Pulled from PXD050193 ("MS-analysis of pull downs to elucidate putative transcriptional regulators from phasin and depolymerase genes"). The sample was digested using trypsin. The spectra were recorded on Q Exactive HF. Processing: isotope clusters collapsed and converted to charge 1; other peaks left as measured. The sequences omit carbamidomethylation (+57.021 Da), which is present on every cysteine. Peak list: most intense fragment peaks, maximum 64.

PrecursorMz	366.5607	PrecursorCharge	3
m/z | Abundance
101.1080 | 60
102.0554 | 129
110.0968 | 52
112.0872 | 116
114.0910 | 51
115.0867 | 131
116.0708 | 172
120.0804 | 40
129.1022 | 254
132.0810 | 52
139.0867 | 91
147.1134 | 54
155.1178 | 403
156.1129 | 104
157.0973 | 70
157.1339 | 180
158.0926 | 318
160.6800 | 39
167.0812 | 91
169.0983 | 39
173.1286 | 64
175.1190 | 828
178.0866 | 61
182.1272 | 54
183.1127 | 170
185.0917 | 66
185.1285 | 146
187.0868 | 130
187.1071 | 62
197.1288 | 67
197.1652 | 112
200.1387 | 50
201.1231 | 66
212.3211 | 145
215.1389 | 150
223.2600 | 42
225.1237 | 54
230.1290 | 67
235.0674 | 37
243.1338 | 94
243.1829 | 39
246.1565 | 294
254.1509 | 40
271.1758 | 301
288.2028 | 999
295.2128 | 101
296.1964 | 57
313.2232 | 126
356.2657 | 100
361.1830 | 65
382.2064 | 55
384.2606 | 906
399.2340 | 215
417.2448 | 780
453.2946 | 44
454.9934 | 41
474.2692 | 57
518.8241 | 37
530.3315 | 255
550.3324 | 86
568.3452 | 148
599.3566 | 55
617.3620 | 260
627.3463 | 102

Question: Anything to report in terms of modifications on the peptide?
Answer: No modifications to list.

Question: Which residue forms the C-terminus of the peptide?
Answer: R (arginine).

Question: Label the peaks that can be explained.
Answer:
mz,ion
175.1190,y1
288.2028,y2
417.2448,y3
530.3315,y4
617.3620,y5
200.1387,b2
313.2232,b3
384.2606,b4
568.3452,b6
158.0926,y1-NH3
271.1758,y2-NH3
399.2340,y3-H2O
599.3566,y5-H2O
182.1272,b2-H2O
183.1127,b2-NH3
295.2128,b3-H2O
296.1964,b3-NH3
550.3324,b6-H2O
101.1080,a1
356.2657,a4
157.0973,internal PS-CO
157.1339,internal AI-CO
167.0812,internal PS-H2O
169.0983,internal AP
173.1286,internal SL-CO
185.0917,internal PS
185.1285,internal AI
201.1231,internal SL
215.1389,internal LE-CO
225.1237,internal LE-H2O
243.1338,internal LE
102.0554,E immonium
112.0872,R-NH3 immonium

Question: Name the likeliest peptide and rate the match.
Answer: KAIAPSLELR
Est. probability: 99%
Lower-ranked matches: nothing close